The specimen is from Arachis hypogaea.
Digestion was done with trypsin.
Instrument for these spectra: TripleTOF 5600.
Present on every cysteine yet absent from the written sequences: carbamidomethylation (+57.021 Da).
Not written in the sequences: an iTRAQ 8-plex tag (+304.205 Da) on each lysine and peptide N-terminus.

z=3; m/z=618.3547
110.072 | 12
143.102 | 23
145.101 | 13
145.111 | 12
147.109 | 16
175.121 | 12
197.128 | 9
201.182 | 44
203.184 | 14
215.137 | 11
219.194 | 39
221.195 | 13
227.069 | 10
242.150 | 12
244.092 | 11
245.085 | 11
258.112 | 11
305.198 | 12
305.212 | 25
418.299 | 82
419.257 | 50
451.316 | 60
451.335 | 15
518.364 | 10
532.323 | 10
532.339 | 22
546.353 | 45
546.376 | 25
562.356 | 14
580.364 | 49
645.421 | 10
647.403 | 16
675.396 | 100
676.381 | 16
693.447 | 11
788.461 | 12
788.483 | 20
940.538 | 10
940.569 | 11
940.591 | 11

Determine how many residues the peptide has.
10 residues long.

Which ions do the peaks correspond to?
int(LQ) (242.150), int(QD) (244.092), whole tag (305.212), b1 (418.299), y1 (451.316), a2 (518.364), b2 (546.353), y2-H2O (562.356), y2 (580.364), a3 (647.403), b3 (675.396), y3 (693.447), b4 (788.483)

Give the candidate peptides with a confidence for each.
LQELQDELEK
Assignment confidence: high
Next best: none close